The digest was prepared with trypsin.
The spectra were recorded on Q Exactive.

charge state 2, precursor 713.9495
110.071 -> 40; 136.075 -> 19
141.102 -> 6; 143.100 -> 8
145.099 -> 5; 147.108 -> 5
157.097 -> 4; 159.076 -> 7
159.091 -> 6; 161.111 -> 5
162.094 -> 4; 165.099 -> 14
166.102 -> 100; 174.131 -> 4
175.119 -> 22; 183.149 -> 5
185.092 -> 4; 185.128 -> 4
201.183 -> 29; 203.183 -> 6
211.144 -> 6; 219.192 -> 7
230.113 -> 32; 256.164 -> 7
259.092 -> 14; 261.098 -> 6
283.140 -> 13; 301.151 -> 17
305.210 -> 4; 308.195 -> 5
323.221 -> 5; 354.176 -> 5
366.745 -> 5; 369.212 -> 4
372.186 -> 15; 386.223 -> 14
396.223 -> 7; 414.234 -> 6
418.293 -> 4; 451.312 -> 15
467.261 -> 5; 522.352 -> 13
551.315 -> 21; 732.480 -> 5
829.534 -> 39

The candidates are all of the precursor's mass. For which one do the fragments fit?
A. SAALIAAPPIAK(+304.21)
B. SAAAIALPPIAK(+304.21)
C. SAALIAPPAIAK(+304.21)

B, i.e. SAAAIALPPIAK(+304.21). Number of matched b and y ions: 6 for A, 8 for B and 4 for C.

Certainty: 0.99
Labelled peaks: 451.312 = y1, 522.352 = y2, 732.480 = y4, 829.534 = y5, 159.076 = b2, 230.113 = b3, 301.151 = b4, 414.234 = b5, 283.140 = b4-H2O, 396.223 = b5-H2O, 467.261 = b6-H2O, 256.164 = internal AAI, 308.195 = internal LPP, 305.210 = tag ion